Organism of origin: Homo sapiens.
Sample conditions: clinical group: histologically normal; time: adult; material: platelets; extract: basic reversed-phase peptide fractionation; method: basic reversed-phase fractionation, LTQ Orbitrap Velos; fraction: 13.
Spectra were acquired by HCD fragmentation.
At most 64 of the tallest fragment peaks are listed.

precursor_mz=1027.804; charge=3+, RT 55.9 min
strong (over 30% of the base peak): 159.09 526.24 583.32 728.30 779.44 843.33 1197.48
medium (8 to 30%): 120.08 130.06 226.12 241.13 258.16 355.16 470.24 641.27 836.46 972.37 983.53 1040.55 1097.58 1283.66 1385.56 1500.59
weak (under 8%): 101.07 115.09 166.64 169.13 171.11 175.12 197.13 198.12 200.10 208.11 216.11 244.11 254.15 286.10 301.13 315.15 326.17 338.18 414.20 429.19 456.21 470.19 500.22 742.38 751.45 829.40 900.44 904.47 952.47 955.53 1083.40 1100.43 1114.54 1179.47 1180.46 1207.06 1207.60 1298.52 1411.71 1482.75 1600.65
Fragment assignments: 175.12: y1; 338.18: y2; 526.24: y4; 641.27: y5; 728.30: y6; 843.33: y7; 972.37: y8; 1100.43: y9; 1197.48: y10; 1298.52: y11; 1385.56: y12; 1500.59: y13; 258.16: b2; 470.24: b4; 583.32: b5; 779.44: b7; 836.46: b8; 983.53: b9; 1040.55: b10; 1097.58: b11; 1283.66: b12; 1411.71: b13; 1482.75: b14; 1083.40: y9-NH3; 1179.47: y10-H2O; 1180.46: y10-NH3; 241.13: b2-NH3; 751.45: a7; 955.53: a9; 169.13: internal PV-CO; 171.11: internal AV; 197.13: internal PV; 198.12: internal PQ-CO; 200.10: internal QA; 216.11: internal GW-CO; 226.12: internal PQ; 244.11: internal GW; 254.15: internal PVG; 301.13: internal GGW; 315.15: internal WQ; 326.17: internal PDL; 355.16: internal PQE; 414.20: internal QAVD; 429.19: internal GGWQ; 456.21: internal TPQE; 470.19: internal PQEN[Deamidated]; 101.07: imm. Q; 120.08: imm. F; 159.09: imm. W
Proposed sequence: TRPDLPVGFGGWQAVDSTPQEN[Deamidated]SDGMYR
Certainty: 0.99
Alternative assignments: none found
Formula: C133H197N37O46S | Theoretical neutral mass: 3080.3934 Da | Protein match: Coagulation factor XIII A chain (F13A1, P00488) | Protein's organism: Homo sapiens | Neutral mass: 3080.390 Da | Residues whose order the peaks leave open: T1-R2, P3-D4, P6-V7, G25-M26